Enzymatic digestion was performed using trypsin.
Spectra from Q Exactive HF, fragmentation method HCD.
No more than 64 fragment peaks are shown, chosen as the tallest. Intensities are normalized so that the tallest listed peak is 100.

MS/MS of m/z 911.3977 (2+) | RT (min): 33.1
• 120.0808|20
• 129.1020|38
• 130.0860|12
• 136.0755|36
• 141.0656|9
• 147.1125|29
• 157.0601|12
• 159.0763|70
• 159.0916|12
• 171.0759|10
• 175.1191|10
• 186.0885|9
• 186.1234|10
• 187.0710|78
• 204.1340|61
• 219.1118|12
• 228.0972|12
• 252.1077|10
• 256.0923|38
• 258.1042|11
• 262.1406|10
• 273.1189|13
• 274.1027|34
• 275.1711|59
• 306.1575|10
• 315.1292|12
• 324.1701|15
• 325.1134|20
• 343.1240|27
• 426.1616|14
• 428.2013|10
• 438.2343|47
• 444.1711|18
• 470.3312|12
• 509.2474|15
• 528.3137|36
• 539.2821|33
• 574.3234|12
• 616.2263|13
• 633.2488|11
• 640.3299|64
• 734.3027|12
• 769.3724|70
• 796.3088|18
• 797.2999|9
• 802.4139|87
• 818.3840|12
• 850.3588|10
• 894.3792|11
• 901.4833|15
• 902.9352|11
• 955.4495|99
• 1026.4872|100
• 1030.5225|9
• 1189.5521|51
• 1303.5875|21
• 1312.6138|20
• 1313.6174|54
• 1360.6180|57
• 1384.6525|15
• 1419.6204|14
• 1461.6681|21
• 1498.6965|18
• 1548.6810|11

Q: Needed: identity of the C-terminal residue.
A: Lysine (K)

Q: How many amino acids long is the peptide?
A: 17 amino acid residues.

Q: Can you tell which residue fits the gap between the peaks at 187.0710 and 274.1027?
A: The observed gap, 87.0317, agrees with the residue mass of serine (S), 87.0320.

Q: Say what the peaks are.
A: {"129.10": "y1-H2O", "130.09": "y1-NH3", "136.08": "immonium Y", "147.11": "y1", "159.08": "a2", "159.09": "immonium W", "186.12": "y2-H2O", "187.07": "b2", "204.13": "y2", "256.09": "b3-H2O", "273.12": "internal TGN", "274.10": "b3", "275.17": "y3", "343.12": "b4-H2O", "438.23": "y4", "444.17": "b5-H2O", "539.28": "y5", "616.23": "b7-NH3", "633.25": "b7", "640.33": "y6", "769.37": "y7", "796.31": "b8", "955.45": "y8", "1026.49": "y9", "1189.55": "y10", "1303.59": "y11", "1360.62": "y12", "1461.67": "y13", "1548.68": "y14"}

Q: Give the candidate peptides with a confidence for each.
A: DASSTGNYAWETTYAGK
ID confidence: firm